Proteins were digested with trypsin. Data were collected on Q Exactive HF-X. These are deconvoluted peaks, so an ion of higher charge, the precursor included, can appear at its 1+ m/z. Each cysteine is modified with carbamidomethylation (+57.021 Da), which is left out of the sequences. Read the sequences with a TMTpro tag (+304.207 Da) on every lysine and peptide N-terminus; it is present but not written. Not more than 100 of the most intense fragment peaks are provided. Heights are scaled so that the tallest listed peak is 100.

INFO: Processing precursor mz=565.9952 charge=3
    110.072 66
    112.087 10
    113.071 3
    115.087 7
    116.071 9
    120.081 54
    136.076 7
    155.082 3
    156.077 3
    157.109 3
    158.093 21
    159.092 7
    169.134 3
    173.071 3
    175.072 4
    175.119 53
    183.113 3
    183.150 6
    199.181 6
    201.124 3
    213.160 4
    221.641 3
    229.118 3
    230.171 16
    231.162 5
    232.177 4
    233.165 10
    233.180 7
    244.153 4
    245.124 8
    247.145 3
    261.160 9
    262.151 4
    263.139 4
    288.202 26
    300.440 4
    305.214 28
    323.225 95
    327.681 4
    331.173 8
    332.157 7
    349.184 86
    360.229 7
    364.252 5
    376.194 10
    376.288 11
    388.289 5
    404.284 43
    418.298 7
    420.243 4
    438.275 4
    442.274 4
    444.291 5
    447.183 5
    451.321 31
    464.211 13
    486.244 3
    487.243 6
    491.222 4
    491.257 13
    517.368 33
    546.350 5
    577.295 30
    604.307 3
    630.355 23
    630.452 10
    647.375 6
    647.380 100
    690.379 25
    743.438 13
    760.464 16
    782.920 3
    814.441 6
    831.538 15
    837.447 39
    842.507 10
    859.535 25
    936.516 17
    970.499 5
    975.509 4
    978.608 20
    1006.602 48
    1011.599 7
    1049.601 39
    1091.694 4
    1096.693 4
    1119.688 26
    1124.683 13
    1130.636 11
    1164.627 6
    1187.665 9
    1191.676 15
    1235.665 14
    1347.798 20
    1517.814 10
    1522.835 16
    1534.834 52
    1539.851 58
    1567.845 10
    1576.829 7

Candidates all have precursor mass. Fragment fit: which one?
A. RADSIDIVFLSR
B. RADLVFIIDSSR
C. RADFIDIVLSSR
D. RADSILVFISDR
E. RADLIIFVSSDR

B

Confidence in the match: secure
Assigned peaks: 112.09 is immonium R-NH3; 120.08 is immonium F; 157.11 is y1-H2O; 158.09 is y1-NH3; 175.07 is internal SS; 175.12 is y1; 201.12 is internal DL-CO; 213.16 is internal LV; 229.12 is internal DL; 231.16 is b1 2+; 233.17 is internal FI-CO; 245.12 is y2-NH3; 247.15 is internal VF; 261.16 is internal FI; 262.15 is y2; 305.21 is cleaved tag; 331.17 is y3-H2O; 332.16 is y3-NH3; 349.18 is y3; 360.23 is internal LVF; 447.18 is y4-NH3; 464.21 is y4; 577.30 is y5; 630.36 is b3-NH3; 647.38 is b3; 690.38 is y6; 743.44 is b4-NH3; 760.46 is b4; 831.54 is a5; 837.45 is y7; 842.51 is b5-NH3; 859.54 is b5; 936.52 is y8; 978.61 is a6; 1006.60 is b6; 1049.60 is y9; 1091.69 is a7; 1119.69 is b7; 1164.63 is y10; 1235.67 is y11; 1347.80 is b9